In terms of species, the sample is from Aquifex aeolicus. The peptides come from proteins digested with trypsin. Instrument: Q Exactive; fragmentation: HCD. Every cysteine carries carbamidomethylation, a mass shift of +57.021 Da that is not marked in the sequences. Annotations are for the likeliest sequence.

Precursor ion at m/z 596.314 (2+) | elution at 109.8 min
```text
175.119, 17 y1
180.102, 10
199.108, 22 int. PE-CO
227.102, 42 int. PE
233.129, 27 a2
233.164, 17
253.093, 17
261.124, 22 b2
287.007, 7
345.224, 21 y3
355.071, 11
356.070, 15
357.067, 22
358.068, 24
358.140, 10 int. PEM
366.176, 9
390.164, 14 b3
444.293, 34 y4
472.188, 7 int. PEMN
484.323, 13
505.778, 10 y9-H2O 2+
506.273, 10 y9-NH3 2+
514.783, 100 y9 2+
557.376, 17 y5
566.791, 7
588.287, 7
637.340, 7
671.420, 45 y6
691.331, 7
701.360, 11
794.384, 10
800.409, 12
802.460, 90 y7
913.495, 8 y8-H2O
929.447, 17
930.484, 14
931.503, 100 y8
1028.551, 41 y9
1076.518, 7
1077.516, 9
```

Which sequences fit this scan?
YPEMNIVGLR [99%]

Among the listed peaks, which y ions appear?
y1, y3, y4, y5, y6, y7, y8 and y9.